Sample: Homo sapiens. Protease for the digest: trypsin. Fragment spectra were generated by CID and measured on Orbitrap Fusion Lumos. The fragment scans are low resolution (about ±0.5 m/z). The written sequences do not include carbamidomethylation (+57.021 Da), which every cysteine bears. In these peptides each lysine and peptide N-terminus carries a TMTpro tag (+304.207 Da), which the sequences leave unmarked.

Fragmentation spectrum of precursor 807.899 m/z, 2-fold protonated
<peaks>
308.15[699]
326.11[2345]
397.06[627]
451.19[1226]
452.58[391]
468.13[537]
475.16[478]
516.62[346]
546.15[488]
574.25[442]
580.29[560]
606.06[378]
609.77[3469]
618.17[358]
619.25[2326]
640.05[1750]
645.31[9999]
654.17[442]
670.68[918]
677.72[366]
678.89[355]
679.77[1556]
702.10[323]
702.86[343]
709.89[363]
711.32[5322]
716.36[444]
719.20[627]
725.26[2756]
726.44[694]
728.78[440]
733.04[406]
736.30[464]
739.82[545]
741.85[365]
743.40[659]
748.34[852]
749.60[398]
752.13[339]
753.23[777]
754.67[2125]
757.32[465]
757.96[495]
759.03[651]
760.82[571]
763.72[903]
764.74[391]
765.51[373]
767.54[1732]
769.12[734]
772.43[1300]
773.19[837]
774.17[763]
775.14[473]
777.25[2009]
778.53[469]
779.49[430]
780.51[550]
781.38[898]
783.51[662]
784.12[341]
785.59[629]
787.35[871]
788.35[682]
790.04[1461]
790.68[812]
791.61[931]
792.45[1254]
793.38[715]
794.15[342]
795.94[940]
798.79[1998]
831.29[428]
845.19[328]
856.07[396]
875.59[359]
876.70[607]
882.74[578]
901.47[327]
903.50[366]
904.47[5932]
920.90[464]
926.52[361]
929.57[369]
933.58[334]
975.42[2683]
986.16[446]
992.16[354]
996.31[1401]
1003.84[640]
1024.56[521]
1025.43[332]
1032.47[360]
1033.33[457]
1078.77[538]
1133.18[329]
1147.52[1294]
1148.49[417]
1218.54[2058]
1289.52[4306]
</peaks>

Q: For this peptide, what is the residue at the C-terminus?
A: Phenylalanine, symbol F.

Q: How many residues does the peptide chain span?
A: It has 12 residues.

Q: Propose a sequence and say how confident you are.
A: SNIWVAGDAACF
Confidence: very high, 99%
Runners-up: n/a

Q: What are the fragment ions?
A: 326.11 y2 +CF | 397.06 y3 +A | 468.13 y4 +A | 640.05 y6 +GD | 711.32 y7 +A | 996.31 y9 +WV | 619.25 b3 +SNI | 904.47 b5 +WV | 975.42 b6 +A | 1032.47 b7 +G | 1147.52 b8 +D | 1218.54 b9 +A | 1289.52 b10 +A | 787.35 b4-H2O | 798.79 parent-H2O++ | 1148.49 b8 iso1

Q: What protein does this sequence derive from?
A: Apoptosis-inducing factor 1, mitochondrial (AIFM1, O95831), residues 431 to 442.

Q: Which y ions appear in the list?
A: y2, y3, y4, y6, y7 and y9.

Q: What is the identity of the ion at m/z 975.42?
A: That's b6 at m/z 975.42, in other words the first 6 residues (SNIWVA), charge 1+.